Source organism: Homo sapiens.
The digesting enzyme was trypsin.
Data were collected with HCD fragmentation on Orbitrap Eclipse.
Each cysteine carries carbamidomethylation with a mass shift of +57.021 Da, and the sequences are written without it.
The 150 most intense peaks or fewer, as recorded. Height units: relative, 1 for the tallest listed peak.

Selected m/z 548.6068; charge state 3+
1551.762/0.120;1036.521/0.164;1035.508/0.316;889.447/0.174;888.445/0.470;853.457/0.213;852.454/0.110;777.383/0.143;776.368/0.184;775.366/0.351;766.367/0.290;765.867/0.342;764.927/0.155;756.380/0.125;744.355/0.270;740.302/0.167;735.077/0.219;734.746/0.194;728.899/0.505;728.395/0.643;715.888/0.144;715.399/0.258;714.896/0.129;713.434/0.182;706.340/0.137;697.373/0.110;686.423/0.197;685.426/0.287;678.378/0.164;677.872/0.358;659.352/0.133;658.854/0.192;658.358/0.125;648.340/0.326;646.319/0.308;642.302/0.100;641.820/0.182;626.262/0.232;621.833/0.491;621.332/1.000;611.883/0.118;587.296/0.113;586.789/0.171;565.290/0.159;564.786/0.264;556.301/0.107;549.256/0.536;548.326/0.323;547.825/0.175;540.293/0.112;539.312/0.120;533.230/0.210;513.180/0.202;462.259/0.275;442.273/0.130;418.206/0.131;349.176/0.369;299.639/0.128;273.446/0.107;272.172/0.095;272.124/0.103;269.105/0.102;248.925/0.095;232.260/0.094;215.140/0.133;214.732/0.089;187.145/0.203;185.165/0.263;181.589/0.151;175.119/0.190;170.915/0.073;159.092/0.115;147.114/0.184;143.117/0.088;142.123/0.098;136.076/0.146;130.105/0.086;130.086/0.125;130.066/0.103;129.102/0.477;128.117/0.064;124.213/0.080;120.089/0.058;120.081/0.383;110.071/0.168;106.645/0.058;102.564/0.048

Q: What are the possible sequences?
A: LTEQHFIELDENR (99%)

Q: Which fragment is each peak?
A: 110.071 = imm(H), 120.081 = imm(F), 175.119 = y1, 187.145 = a2, 215.140 = b2, 418.206 = y3, 533.230 = y4, 556.301 = b9²⁺, 586.789 = y9²⁺, 587.296 = y9²⁺ M+1, 641.820 = y10-H2O²⁺, 642.302 = y10-NH3²⁺, 646.319 = y5, 706.340 = y11-H2O²⁺, 756.380 = b6, 765.867 = y12²⁺, 766.367 = y12²⁺ M+1, 775.366 = y6, 776.368 = y6 M+1, 888.445 = y7, 889.447 = y7 M+1, 1035.508 = y8
Likely also present: MHEDINEEWISDK [z=3] - 147.114 = y1, 349.176 = y3, 462.259 = y4, 513.180 = b4, 626.262 = b5, 648.340 = y5, 740.302 = b6, 777.383 = y6